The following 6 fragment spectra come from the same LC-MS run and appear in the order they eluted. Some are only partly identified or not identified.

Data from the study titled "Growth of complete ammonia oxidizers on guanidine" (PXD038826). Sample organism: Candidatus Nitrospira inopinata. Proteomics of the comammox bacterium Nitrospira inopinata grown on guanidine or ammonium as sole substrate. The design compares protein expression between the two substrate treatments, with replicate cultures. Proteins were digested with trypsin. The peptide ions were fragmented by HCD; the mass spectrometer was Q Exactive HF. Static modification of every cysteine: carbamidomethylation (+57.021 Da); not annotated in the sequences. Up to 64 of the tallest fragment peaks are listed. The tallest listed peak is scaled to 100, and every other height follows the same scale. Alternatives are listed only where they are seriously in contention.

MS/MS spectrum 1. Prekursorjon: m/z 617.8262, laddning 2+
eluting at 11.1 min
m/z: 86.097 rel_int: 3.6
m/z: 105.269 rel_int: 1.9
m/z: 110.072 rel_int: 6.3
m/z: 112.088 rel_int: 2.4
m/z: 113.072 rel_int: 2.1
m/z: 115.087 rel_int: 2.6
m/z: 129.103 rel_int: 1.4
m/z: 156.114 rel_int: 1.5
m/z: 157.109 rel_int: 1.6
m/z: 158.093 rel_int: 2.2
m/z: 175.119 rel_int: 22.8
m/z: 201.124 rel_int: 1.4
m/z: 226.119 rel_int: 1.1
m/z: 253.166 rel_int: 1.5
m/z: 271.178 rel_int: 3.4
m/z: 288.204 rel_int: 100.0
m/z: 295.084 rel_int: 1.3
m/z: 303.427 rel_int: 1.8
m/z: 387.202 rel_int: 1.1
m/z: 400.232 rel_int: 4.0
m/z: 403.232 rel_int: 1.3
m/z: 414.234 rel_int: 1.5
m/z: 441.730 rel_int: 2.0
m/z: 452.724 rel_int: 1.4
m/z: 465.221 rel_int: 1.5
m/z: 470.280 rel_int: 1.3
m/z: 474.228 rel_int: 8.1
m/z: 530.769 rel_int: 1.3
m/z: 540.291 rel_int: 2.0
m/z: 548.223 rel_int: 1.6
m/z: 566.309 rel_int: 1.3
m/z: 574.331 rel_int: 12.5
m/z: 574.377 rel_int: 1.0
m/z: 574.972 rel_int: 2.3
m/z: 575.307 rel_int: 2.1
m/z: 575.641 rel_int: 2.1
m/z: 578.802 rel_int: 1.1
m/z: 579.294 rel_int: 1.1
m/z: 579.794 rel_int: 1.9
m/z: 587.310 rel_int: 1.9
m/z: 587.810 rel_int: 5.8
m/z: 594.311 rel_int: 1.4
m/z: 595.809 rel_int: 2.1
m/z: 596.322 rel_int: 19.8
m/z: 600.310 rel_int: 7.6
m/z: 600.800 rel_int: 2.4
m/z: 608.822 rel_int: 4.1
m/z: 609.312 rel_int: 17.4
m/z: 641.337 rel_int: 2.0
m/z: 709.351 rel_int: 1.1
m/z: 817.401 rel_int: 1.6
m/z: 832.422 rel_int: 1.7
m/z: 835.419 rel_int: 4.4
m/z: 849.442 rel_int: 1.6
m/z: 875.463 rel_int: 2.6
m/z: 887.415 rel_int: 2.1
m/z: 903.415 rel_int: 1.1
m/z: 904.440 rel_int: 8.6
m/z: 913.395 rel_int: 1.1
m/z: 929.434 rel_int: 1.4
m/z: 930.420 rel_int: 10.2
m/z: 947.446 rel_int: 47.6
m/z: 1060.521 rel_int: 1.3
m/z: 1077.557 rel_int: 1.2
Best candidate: [+43.0058]-SLRGHTHDIR
Confidence in the match: moderate
Ions assigned: y1 (175.119) | y2 (288.204) | y3 (403.232) | y4 (540.291) | y5 (641.337) | y7 (835.419) | b3 (400.232) | b5 (594.311) | b7 (832.422) | b8 (947.446) | b8^2+ (474.228) | b9 (1060.521) | b9^2+ (530.769) | y1-18 (157.109) | y1-17 (158.093) | y2-17 (271.178) | y7-18 (817.401) | b2-18 (226.119) | b8-18 (929.434) | b8-17 (930.420) | b8-18^2+ (465.221) | precursor-18^2+ (608.822) | precursor-17^2+ (609.312) | imm. L/I (86.097) | imm. H (110.072) | imm. R-17 (112.088)

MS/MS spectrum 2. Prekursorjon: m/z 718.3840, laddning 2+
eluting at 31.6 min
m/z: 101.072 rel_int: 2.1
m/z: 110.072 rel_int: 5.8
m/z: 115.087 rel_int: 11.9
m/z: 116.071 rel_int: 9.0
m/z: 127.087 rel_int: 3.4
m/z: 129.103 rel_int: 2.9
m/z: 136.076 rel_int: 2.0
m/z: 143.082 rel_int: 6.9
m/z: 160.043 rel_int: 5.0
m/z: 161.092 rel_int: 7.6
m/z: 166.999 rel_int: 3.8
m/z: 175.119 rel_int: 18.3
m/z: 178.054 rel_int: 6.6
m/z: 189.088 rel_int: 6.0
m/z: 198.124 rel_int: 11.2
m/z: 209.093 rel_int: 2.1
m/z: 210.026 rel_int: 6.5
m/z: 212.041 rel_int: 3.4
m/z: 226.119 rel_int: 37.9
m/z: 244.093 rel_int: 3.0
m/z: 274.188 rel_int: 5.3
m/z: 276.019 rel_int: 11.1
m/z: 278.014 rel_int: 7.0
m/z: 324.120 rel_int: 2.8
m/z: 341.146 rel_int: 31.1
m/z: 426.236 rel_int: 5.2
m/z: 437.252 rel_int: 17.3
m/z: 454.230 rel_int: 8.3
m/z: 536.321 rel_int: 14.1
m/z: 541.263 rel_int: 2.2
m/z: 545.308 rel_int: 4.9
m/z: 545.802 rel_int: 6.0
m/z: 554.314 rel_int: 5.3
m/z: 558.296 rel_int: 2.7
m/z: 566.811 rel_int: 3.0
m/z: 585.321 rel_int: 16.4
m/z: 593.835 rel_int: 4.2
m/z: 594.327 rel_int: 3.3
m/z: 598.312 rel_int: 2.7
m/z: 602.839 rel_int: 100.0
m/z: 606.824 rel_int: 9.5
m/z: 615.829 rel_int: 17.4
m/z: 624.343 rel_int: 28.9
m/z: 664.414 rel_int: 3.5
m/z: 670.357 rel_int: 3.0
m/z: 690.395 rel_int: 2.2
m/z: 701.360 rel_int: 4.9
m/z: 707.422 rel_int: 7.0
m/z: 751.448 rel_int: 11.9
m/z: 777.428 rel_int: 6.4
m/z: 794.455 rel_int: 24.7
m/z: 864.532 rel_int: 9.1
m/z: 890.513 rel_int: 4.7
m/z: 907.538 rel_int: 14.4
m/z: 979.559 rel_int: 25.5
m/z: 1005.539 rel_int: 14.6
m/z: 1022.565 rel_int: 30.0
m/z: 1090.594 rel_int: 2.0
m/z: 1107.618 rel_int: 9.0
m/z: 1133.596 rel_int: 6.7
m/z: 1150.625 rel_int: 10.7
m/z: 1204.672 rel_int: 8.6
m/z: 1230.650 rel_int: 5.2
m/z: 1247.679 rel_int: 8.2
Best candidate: STPQDLSK[+43.0058]VYVR
Confidence in the match: high
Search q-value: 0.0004
Order not shown by the fragments: S1-T2
Ions assigned: y1 (175.119) | y2 (274.188) | y3 (437.252) | y4 (536.321) | y5 (707.422) | y6 (794.455) | y7 (907.538) | y8 (1022.565) | y9 (1150.625) | y10 (1247.679) | y10^2+ (624.343) | b2 (189.088) | y5-17 (690.395) | y6-17 (777.428) | y7-17 (890.513) | y8-17 (1005.539) | y9-17 (1133.596) | y9-18^2+ (566.811) | y10-17 (1230.650) | y10-17^2+ (615.829) | a2 (161.092) | int(PQD) (341.146) | int(PQDL) (454.230) | int(PQDLS) (541.263) | imm. Q (101.072) | imm. Y (136.076)

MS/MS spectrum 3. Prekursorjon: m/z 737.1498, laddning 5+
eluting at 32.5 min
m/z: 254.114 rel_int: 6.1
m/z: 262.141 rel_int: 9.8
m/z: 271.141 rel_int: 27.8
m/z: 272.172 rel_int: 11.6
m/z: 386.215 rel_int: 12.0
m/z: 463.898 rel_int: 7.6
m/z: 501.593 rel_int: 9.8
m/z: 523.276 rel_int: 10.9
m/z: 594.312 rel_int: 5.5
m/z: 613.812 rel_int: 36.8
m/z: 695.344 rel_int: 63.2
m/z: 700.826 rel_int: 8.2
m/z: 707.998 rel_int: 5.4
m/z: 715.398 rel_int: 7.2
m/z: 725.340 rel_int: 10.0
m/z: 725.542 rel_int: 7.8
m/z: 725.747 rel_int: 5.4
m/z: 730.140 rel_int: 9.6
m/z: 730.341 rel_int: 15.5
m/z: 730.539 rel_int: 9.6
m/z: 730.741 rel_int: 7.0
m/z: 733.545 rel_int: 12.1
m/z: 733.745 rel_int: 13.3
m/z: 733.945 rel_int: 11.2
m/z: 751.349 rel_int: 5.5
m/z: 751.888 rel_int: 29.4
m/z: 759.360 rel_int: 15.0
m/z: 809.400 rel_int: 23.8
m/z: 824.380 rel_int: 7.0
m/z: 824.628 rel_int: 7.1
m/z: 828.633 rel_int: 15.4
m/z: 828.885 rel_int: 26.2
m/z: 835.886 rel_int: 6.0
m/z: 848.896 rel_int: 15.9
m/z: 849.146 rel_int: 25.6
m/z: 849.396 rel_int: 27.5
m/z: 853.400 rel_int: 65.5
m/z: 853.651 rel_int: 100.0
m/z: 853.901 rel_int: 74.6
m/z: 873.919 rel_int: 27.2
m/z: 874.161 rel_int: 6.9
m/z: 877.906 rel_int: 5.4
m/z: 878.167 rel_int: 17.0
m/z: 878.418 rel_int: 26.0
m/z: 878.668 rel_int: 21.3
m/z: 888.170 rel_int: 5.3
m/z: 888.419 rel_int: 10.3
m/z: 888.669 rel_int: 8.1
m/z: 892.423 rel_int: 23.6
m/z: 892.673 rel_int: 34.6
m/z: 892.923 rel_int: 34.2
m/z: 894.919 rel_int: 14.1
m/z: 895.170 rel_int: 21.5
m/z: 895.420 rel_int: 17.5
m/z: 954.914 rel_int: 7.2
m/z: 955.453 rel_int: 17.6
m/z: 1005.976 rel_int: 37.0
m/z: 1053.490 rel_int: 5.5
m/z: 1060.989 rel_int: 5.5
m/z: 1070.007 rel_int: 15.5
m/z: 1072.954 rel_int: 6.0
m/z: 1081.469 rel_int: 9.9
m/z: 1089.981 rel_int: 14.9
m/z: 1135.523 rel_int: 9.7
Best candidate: NGVVMRVEQNYDHQTYEDLYGNRGTFAHNPR picked at isotope +1
Confidence in the match: high
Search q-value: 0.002
Order not shown by the fragments: N1-V3, V4-D12, G21-F26, P30-R31
Ions assigned: y2 (272.172) | y3 (386.215) | y4 (523.276) | y4^2+ (262.141) | y5 (594.312) | y11^2+ (613.812) | y12^2+ (695.344) | y12^3+ (463.898) | y13^2+ (751.888) | y13^3+ (501.593) | y14^2+ (809.400) | y15^2+ (873.919) | y16^2+ (955.453) | y17^2+ (1005.976) | y18^2+ (1070.007) | y19^3+ (759.360) | b3 (271.141) | b14^2+ (835.886) | b18^2+ (1089.981) | b27^3+ (1053.490) | b3-17 (254.114) | b15-17^2+ (877.906) | b18-17^2+ (1081.469) | precursor-17^5+ (733.545) | precursor-17^5+ 13C (733.745) | precursor-17^5+ 13C2 (733.945)

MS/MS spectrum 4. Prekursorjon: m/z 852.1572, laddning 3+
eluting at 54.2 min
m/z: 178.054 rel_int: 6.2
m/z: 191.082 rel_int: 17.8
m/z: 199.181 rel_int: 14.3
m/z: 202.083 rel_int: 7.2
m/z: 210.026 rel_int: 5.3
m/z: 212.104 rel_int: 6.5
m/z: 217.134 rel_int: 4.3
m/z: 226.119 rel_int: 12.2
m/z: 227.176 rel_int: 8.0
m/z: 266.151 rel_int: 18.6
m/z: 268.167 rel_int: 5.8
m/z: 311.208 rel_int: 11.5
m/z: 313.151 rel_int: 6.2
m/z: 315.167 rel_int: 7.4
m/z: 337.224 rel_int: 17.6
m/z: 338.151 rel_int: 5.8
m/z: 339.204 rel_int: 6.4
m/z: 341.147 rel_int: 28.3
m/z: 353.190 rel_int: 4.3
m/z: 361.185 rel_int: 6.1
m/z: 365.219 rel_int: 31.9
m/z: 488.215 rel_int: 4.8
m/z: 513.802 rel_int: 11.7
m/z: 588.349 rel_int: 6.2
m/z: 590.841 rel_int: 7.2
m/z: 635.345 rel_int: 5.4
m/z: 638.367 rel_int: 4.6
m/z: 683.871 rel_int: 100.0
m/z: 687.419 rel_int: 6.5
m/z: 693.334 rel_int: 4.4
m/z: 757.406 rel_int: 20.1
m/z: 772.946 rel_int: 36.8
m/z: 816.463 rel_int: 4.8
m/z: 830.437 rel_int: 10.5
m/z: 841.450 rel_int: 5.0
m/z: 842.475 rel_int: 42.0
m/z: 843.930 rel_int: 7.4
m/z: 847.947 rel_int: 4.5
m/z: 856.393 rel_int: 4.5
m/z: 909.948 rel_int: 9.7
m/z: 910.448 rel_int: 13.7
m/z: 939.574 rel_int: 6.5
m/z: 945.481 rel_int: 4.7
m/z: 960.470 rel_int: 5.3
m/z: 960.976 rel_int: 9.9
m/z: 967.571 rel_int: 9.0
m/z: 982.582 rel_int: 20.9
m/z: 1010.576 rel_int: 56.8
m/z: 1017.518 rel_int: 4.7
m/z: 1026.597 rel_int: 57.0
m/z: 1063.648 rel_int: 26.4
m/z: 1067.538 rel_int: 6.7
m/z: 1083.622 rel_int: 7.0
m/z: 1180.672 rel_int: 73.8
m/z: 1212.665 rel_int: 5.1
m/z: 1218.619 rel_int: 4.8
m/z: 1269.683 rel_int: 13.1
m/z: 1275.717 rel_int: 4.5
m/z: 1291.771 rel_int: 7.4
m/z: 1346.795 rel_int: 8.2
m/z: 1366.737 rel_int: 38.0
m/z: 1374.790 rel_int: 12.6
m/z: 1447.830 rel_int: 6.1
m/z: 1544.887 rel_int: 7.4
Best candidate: GK[+43.0058]GLRDQLVPPAVPAGLPSELLQR
Confidence in the match: very low
Runners-up: [+43.0058]-GKGLRDQLVPPAVPAGLPSELLQR (very low)
Ions assigned, taking the likeliest candidate: y7 (842.475) | y10 (1083.622) | y11 (1180.672) | y11^2+ (590.841) | y14 (1447.830) | y15 (1544.887) | y15^2+ (772.946) | b9 (1010.576) | b12 (1275.717) | b12^2+ (638.367) | b13 (1374.790) | b2-17 (212.104) | a9 (982.582) | a13 (1346.795) | int(PAG) (226.119) | int(PPA) (266.151) | int(PAV) (268.167) | int(AVPA) (339.204) | int(VPPA) (365.219)

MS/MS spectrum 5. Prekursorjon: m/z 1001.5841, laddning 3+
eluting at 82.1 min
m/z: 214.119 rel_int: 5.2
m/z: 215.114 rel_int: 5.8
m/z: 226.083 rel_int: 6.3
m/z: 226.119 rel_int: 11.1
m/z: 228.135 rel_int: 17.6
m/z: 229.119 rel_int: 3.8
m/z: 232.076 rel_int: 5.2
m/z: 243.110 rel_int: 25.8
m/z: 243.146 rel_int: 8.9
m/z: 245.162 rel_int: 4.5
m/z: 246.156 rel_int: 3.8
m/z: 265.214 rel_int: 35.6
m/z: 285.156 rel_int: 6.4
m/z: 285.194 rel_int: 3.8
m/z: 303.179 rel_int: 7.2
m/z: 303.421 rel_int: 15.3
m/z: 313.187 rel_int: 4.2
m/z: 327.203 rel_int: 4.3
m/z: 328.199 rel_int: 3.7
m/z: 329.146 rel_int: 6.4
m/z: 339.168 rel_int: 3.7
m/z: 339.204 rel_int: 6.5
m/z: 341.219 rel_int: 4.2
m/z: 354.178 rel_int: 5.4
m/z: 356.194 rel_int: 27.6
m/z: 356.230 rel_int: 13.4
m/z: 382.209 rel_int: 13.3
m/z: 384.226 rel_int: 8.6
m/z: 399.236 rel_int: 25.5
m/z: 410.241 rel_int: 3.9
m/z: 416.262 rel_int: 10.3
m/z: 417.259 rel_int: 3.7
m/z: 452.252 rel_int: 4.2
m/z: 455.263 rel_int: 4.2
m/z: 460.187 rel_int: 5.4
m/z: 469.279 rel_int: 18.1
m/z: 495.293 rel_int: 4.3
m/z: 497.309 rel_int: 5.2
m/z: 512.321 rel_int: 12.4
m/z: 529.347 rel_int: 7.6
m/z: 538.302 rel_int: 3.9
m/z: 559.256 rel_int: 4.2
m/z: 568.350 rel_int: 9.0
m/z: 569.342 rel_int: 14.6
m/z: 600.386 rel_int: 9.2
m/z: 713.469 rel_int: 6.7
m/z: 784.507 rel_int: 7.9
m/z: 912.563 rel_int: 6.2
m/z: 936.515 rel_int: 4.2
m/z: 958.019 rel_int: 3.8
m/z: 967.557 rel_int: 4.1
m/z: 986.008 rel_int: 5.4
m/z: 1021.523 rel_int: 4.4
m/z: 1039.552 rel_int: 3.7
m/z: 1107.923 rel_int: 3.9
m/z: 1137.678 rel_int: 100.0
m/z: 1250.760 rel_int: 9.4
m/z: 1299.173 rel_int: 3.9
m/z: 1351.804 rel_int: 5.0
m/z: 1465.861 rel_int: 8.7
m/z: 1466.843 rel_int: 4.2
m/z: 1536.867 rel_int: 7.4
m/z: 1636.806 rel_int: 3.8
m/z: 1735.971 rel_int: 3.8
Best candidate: NQILVQTGISVLAQANTLPQQALALLQR picked at isotope +1
Confidence in the match: very high
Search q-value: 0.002
Order not shown by the fragments: N1-Q2, Q6-I9, S10-L12, A13-A15, P19-Q20, Q27-R28
Ions assigned: y2 (303.179) | y3 (416.262) | y4 (529.347) | y5 (600.386) | y6 (713.469) | y7 (784.507) | y8 (912.563) | y10 (1137.678) | y10^2+ (569.342) | y11 (1250.760) | y12 (1351.804) | y16 (1735.971) | b2 (243.110) | b3 (356.194) | b4 (469.279) | b5 (568.350) | b9 (967.557) | b15 (1536.867) | y3-17 (399.236) | y4-17 (512.321) | b2-17 (226.083) | b3-17 (339.168) | b4-17 (452.252) | a2 (215.114) | a3 (328.199) | int(PQ) (226.119) | int(VQ) (228.135) | int(LAQ) (313.187) | int(LPQ) (339.204) | int(LVQ) (341.219) | int(PQQ) (354.178) | int(LAQA) (384.226) | int(PQQAL) (538.302)

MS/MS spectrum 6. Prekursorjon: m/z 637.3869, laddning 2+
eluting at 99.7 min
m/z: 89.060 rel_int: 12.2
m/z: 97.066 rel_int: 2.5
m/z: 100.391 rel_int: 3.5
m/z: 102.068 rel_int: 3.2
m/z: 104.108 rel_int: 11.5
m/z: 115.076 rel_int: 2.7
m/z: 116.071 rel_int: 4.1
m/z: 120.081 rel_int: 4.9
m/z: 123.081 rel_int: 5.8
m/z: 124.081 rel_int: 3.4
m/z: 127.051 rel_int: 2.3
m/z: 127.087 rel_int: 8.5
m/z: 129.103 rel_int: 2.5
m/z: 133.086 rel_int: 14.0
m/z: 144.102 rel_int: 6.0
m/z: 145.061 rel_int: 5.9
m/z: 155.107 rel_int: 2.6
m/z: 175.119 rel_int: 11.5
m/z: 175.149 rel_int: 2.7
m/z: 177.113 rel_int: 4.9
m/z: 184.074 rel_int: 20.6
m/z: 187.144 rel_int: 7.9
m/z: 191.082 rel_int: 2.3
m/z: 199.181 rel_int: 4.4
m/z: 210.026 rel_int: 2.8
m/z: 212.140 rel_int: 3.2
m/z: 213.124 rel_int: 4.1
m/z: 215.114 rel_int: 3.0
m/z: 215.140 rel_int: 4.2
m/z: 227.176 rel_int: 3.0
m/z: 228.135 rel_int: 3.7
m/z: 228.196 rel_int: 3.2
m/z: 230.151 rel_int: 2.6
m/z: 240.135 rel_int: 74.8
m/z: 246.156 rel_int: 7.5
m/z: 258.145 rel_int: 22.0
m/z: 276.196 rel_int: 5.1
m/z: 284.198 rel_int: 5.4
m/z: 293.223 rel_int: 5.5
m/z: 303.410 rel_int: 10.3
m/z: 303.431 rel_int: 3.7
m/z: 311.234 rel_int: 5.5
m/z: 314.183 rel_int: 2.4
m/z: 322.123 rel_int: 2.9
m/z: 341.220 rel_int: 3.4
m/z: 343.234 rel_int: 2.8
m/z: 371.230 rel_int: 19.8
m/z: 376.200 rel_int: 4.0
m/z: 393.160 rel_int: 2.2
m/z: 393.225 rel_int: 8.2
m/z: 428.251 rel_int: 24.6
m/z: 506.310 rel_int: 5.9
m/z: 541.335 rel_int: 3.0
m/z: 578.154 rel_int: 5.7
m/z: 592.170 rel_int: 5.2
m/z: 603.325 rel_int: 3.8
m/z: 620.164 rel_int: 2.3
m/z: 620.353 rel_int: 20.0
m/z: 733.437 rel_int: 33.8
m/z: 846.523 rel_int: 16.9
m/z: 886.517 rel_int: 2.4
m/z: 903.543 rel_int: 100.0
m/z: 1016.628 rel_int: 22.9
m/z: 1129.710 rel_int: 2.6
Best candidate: [+43.0058]-TLLGLLNLFAR
Confidence in the match: high
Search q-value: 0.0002
Order not shown by the fragments: none
Ions assigned: y1 (175.119) | y2 (246.156) | y3 (393.225) | y4 (506.310) | y5 (620.353) | y6 (733.437) | y7 (846.523) | y8 (903.543) | y9 (1016.628) | y10 (1129.710) | b1 (145.061) | b2 (258.145) | b3 (371.230) | b4 (428.251) | b5 (541.335) | y3-17 (376.200) | y5-17 (603.325) | y8-17 (886.517) | b2-18 (240.135) | a2 (230.151) | a3 (343.234) | int(LL-28) (199.181) | int(LL) (227.176) | int(LN) (228.135) | int(LLG) (284.198) | int(LLN) (341.220) | imm. F (120.081)